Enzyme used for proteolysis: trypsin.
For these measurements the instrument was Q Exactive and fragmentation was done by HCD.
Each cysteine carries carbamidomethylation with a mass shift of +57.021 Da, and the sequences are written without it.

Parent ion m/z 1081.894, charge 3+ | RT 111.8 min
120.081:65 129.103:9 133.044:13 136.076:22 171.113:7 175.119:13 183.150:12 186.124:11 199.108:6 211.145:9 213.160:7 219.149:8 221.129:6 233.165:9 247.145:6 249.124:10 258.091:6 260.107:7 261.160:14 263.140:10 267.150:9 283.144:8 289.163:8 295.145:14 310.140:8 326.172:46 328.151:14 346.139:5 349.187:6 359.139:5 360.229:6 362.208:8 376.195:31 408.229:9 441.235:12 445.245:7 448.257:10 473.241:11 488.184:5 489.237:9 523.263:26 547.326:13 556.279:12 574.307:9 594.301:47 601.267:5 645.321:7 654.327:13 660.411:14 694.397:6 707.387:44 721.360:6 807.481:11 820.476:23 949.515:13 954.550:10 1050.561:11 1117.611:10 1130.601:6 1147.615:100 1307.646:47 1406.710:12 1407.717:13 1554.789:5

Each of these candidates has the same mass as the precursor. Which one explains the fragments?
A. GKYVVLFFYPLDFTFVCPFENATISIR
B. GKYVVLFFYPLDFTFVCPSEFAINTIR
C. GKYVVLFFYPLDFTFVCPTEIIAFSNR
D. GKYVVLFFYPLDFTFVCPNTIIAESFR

The answer is C. Ion types: b and y; matched: 15 for A, 15 for B, 22 for C and 15 for D.

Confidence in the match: 0.99
Peak labels: 120.081 is immonium F, 133.044 is immonium C(cam), 136.076 is immonium Y, 171.113 is internal PT-28, 175.119 is y1, 183.150 is internal PL-28, 186.124 is b2, 199.108 is internal PT, 211.145 is internal PL, 213.160 is internal VL, 219.149 is internal FV-28, 221.129 is internal FT-28, 233.165 is internal LF-28, 247.145 is internal FV, 249.124 is internal FT, 258.091 is internal CP, 260.107 is internal VC, 261.160 is internal LF, 263.140 is internal YV, 267.150 is internal FF-28, 289.163 is y2, 295.145 is internal FF, 310.140 is internal PTE-18, 326.172 is internal PLD, 328.151 is internal PTE, 349.187 is b3, 359.139 is internal CPT, 360.229 is internal VLF, 362.208 is internal YVV, 376.195 is y3, 408.229 is internal LFF, 441.235 is internal PTEI, 448.257 is b4, 473.241 is internal PLDF, 488.184 is internal CPTE, 489.237 is internal YPLD, 523.263 is y4, 547.326 is b5, 574.307 is y10^2, 594.301 is y5, 645.321 is y11-18^2, 654.327 is y11^2, 660.411 is b6, 707.387 is y6, 721.360 is internal PLDFTF, 807.481 is b7, 820.476 is y7, 949.515 is y8, 954.550 is b8, 1050.561 is y9, 1117.611 is b9, 1147.615 is y10, 1307.646 is y11, 1406.710 is y12, 1407.717 is y12 13C